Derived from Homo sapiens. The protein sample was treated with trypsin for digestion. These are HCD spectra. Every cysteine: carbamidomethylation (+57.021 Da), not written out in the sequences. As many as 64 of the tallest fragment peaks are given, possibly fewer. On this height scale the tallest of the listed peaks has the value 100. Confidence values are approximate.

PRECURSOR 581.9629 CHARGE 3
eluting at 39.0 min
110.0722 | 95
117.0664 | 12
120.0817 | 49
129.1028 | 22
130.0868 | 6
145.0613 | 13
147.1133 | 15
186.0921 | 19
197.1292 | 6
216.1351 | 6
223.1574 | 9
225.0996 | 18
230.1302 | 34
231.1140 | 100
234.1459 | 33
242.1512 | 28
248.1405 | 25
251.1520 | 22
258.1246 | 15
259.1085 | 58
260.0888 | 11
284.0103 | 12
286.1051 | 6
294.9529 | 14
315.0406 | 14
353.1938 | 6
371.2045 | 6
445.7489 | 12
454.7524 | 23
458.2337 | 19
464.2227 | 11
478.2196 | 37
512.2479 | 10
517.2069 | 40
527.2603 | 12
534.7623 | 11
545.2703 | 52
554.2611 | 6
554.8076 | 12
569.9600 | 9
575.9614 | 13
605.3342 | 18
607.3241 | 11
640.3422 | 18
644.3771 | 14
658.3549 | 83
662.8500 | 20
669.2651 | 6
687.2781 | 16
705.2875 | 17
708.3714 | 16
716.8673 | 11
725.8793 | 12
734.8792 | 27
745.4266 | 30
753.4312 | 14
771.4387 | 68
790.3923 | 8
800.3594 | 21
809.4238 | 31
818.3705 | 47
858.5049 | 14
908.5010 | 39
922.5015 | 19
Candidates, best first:
1. QFGSN[+0.9840]TSLHLLSSHSK, near certain
Theoretical neutral mass: 1742.8588 Da | Precursor mass error: +4.6 ppm | From protein: Transmembrane protein 200A (TMEM200A, Q86VY9) | Location: 381-396
Interpreted peaks:
110.0722 | 95 [imm(H)]
117.0664 | 12 [int GS-CO]
120.0817 | 49 [imm(F)]
129.1028 | 22 [y1-H2O+]
130.0868 | 6 [y1-NH3+]
145.0613 | 13 [int GS]
147.1133 | 15 [y1+]
186.0921 | 19 [none]
197.1292 | 6 [none]
216.1351 | 6 [y2-H2O+]
223.1574 | 9 [int LH-CO]
225.0996 | 18 [int SH]
230.1302 | 34 [none]
231.1140 | 100 [none]
234.1459 | 33 [y2+]
242.1512 | 28 [none]
248.1405 | 25 [a2+]
251.1520 | 22 [int LH]
258.1246 | 15 [b2-H2O+]
259.1085 | 58 [b2-NH3+]
260.0888 | 11 [int GSN[+0.9840]]
284.0103 | 12 [none]
286.1051 | 6 [none]
294.9529 | 14 [none]
315.0406 | 14 [none]
353.1938 | 6 [y3-H2O+]
371.2045 | 6 [y3+]
445.7489 | 12 [y8-H2O++]
454.7524 | 23 [y8++]
458.2337 | 19 [y4+]
464.2227 | 11 [none]
478.2196 | 37 [b9-H2O++]
512.2479 | 10 [none]
517.2069 | 40 [b5-H2O+]
527.2603 | 12 [y5-H2O+]
534.7623 | 11 [b10-H2O++]
545.2703 | 52 [y5+]
554.2611 | 6 [none]
554.8076 | 12 [y10++]
569.9600 | 9 [none]
575.9614 | 13 [precursor-H2O+++]
605.3342 | 18 [y11++]
607.3241 | 11 [none]
640.3422 | 18 [y6-H2O+]
644.3771 | 14 [none]
658.3549 | 83 [y6+]
662.8500 | 20 [y12++]
669.2651 | 6 [none]
687.2781 | 16 [none]
705.2875 | 17 [b7-H2O+]
708.3714 | 16 [none]
716.8673 | 11 [none]
725.8793 | 12 [none]
734.8792 | 27 [y14++]
745.4266 | 30 [none]
753.4312 | 14 [y7-H2O+]
771.4387 | 68 [y7+]
790.3923 | 8 [none]
800.3594 | 21 [none]
809.4238 | 31 [none]
818.3705 | 47 [b8-H2O+]
858.5049 | 14 [none]
908.5010 | 39 [y8+]
922.5015 | 19 [none]